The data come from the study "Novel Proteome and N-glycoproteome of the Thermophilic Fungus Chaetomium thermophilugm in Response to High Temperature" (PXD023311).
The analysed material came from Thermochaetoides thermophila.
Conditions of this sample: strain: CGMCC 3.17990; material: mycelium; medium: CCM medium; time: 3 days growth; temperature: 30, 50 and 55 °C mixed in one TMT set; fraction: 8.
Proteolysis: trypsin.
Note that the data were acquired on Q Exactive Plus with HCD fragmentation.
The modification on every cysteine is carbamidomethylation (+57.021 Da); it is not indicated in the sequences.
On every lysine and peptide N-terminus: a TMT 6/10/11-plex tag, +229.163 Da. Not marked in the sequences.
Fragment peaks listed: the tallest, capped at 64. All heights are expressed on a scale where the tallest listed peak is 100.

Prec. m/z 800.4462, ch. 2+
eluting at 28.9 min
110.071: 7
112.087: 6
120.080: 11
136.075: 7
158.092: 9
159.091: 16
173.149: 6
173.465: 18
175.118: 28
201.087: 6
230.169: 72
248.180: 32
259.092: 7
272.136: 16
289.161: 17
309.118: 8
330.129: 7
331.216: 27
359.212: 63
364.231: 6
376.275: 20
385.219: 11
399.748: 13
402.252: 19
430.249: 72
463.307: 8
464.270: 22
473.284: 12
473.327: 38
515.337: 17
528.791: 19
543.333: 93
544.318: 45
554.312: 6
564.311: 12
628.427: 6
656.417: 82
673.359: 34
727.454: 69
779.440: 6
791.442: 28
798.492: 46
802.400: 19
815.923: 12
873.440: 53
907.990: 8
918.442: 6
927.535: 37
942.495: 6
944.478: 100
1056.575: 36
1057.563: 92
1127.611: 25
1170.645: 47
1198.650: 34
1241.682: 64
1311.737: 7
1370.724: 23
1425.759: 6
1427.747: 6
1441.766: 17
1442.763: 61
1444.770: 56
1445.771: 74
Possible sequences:
- EALLAAEEAAIGGR (confidence 99%)
Modified residues: only the fixed ones
Formula: C66[13C]4H119N18[15N]O23
Share of listed intensity explained: 70%
Bond coverage: 12 of 13
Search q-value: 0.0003
Source protein: DUF1014-domain-containing protein (CTHT_0033130, G0S5J0)
Observed mass: 1598.878 Da
Stretches of unproven order: none
Fragment annotation:
| m/z | ion |
|---|---|
| 112.087 | immonium R-NH3 |
| 158.092 | y(1)-NH3 |
| 175.118 | y(1) |
| 201.087 | internal-AE |
| 230.169 | whole tag |
| 259.092 | internal-EE |
| 272.136 | y(3)-NH3 |
| 289.161 | y(3) |
| 330.129 | internal-AEE |
| 331.216 | a(1) |
| 359.212 | b(1) |
| 385.219 | y(4)-NH3 |
| 430.249 | b(2) |
| 473.284 | y(5) |
| 515.337 | a(3) |
| 543.333 | b(3) |
| 544.318 | y(6) |
| 656.417 | b(4) |
| 673.359 | y(7) |
| 727.454 | b(5) |
| 791.442 | prec-H2O++ |
| 798.492 | b(6) |
| 802.400 | y(8) |
| 873.440 | y(9) |
| 927.535 | b(7) |
| 944.478 | y(10) |
| 1056.575 | b(8) |
| 1057.563 | y(11) |
| 1127.611 | b(9) |
| 1170.645 | y(12) |
| 1198.650 | b(10) |
| 1241.682 | y(13) |
| 1311.737 | b(11) |